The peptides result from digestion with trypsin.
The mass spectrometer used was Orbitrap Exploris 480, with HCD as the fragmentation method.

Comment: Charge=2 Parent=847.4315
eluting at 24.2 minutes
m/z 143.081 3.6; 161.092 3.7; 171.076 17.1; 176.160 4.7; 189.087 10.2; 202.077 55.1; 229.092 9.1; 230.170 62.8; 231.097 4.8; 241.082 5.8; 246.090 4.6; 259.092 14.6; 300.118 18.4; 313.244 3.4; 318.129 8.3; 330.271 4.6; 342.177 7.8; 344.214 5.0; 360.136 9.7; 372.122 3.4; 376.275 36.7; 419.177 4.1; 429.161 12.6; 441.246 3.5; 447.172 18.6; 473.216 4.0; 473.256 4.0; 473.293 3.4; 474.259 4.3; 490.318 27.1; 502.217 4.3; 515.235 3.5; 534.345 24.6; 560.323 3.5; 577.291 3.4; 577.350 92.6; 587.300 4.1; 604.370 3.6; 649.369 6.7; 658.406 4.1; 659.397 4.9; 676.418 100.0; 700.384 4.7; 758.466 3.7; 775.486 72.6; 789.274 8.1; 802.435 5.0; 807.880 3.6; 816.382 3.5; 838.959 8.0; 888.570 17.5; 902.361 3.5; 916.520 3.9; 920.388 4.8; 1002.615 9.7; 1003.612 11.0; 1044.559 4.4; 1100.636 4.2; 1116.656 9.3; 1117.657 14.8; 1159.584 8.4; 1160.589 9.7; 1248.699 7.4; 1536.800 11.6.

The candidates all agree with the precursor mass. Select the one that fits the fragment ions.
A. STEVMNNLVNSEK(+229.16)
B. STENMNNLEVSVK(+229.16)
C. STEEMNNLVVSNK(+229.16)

C
b and y ions matched to peaks: 3 for A, 3 for B and 11 for C.

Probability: 0.99
Fragment annotation: 676.418 y4, 577.350 y3, 775.486 y5, 230.170 whole tag, 376.275 y1, 490.318 y2, 447.172 b4, 300.118 b3-H2O, 888.570 y6, 171.076 b2-H2O, 259.092 int. EE, 429.161 b4-H2O, 1003.612 y7 iso1, 189.087 b2, 1002.615 y7, 360.136 int. MNN, 1116.656 y8, 229.092 int. NN, 318.129 b3, 789.274 b7-NH3, 342.177 int. NNL, 241.082 int. EE-H2O, 659.397 y4-NH3, 231.097 int. TE, 246.090 int. MN, 658.406 y4-H2O, 419.177 a4, 473.216 int. MNNL, 758.466 y5-NH3, 161.092 a2, 902.361 b8-NH3, 560.323 y3-NH3, 441.246 int. NNLV, 473.293 y2-NH3